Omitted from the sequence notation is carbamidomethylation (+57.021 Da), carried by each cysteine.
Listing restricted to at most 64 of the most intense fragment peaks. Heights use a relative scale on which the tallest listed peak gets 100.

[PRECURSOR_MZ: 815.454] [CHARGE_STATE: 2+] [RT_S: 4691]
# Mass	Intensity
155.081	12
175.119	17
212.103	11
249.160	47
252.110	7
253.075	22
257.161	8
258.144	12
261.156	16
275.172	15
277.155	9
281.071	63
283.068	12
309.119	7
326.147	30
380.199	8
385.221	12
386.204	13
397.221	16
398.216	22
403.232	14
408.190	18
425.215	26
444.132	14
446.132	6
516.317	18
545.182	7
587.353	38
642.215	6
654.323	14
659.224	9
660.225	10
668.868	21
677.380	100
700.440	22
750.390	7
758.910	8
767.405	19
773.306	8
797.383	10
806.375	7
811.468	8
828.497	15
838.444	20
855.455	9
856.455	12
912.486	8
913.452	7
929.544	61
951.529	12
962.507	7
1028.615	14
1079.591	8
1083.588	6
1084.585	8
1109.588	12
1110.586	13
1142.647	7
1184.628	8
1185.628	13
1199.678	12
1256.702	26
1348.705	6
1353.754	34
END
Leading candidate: LYPGGNVTQIALQQK - very high
Modifications: none | Formula: C73H120N20O22 | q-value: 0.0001 | Observed mass: 1628.893 Da | Order not shown by the fragments: Q14-K15
Peak assignments: 155.081 [internal-PG]; 212.103 [internal-PGG]; 249.160 [a2]; 257.161 [y2-H2O]; 258.144 [y2-NH3]; 275.172 [y2]; 277.155 [b2]; 326.147 [internal-PGGN]; 385.221 [y3-H2O]; 386.204 [y3-NH3]; 403.232 [y3]; 425.215 [internal-PGGNV]; 516.317 [y4]; 587.353 [y5]; 668.868 [y13-NH3 2+]; 677.380 [y13 2+]; 700.440 [y6]; 758.910 [y14 2+]; 811.468 [y7-NH3]; 828.497 [y7]; 913.452 [b9-NH3]; 929.544 [y8]; 1028.615 [y9]; 1142.647 [y10]; 1199.678 [y11]; 1256.702 [y12]; 1353.754 [y13]

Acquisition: This one is from Bombyx mori. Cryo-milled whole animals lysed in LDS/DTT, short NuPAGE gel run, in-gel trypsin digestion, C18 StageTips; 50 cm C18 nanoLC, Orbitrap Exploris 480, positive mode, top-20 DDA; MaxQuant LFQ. Experimental condition: material: whole animal; time: pupa, day 3 post-pupation; stage: pupa. For digestion, trypsin was used. Data were collected with HCD fragmentation on Orbitrap Exploris 480.